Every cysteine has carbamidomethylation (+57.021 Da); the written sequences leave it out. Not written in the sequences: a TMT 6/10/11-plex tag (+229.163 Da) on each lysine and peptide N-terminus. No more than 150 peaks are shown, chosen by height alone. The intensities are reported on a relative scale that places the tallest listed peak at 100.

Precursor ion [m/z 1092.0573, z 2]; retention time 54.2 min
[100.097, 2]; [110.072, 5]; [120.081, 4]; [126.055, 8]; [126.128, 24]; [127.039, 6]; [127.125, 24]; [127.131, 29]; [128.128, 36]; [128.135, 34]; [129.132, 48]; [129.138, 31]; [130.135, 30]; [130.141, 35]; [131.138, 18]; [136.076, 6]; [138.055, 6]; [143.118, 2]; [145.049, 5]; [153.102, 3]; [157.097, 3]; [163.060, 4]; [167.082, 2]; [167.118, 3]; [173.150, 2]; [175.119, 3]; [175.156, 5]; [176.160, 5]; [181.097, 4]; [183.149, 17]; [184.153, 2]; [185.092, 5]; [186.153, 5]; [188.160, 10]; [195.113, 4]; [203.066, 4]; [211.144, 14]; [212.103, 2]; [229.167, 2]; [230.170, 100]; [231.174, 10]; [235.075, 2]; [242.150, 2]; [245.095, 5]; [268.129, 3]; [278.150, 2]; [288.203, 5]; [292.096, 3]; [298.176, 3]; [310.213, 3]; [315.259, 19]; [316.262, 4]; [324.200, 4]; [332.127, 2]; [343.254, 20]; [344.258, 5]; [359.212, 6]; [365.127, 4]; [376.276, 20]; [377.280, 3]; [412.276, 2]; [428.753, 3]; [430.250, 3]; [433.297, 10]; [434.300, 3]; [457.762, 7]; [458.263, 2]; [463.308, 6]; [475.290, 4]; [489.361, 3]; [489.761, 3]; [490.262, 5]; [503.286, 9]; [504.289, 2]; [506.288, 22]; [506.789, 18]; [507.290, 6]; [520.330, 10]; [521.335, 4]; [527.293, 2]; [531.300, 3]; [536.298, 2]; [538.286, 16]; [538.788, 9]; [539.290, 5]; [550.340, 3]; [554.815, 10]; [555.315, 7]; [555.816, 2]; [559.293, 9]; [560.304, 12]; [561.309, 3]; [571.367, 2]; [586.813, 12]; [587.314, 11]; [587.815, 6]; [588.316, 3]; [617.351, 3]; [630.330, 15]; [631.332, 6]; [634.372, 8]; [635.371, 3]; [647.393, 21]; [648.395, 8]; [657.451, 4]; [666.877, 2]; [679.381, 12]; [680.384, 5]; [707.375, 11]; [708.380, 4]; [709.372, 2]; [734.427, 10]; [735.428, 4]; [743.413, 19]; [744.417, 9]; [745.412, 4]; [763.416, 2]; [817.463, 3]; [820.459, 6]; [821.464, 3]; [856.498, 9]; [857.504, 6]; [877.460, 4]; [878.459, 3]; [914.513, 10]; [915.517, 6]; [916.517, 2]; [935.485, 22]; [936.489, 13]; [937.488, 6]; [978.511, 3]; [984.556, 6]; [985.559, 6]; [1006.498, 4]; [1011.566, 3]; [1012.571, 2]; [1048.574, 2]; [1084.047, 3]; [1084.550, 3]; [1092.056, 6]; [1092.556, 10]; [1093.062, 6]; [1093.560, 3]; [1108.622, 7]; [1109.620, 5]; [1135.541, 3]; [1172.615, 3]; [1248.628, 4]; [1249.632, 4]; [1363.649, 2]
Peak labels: 376.276 = y1; 433.297 = y2; 520.330 = y3; 634.372 = y4; 763.416 = y5; 877.460 = y6; 1006.498 = y7; 1135.541 = y8; 1248.628 = y9; 1363.649 = y10; 343.254 = b1; 503.286 = b2; 560.304 = b3; 707.375 = b4; 820.459 = b5; 935.485 = b6; 1048.574 = b7; 617.351 = y4-NH3; 315.259 = a1; 475.290 = a2; 679.381 = a4; 1092.056 = precursor++; 365.127 = int CGF; 120.081 = Imm-F; 230.170 = whole tag; 126.128 = tag reporter; 127.125 = tag reporter; 127.131 = tag reporter; 128.128 = tag reporter; 128.135 = tag reporter; 129.132 = tag reporter; 129.138 = tag reporter; 130.135 = tag reporter; 130.141 = tag reporter; 131.138 = tag reporter; 231.174 = whole tag isotope; 316.262 = a1 isotope; 344.258 = b1 isotope; 377.280 = y1 isotope; 434.300 = y2 isotope; 504.289 = b2 isotope; 521.335 = y3 isotope; 561.309 = b3 isotope; 635.371 = y4 isotope; 680.384 = a4 isotope; 708.380 = b4 isotope; 821.464 = b5 isotope; 878.459 = y6 isotope; 936.489 = b6 isotope; 937.488 = b6 2nd isotope; 1092.556 = precursor++ isotope; 1093.062 = precursor++ 2nd isotope; 1093.560 = precursor++ 3rd isotope; 1249.632 = y9 isotope
First choice: ICGFLDIEENENSGK
Match confidence: almost certain, 99%
Modifications: only the fixed ones
Monoisotopic mass: 2182.0982 Da
Error: +0.9 ppm
Explained intensity: 56%
Bonds covered: 14 of 14
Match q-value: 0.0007
Protein: Pleckstrin homology domain-containing family A member 1 (Plekha1, Q8BUL6)
Organism: Mus musculus

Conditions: Derived from Mus musculus. Recorded for this sample: strain: C57BL/6 background; material: tibialis anterior muscle; health: mixed: healthy and Duchenne muscular dystrophy models; multiplexed genotypes: wild type, mdx, mdx52 (3 mice each); fraction: IEF fraction 21. The protease used was trypsin. Instrument: Q Exactive, HCD.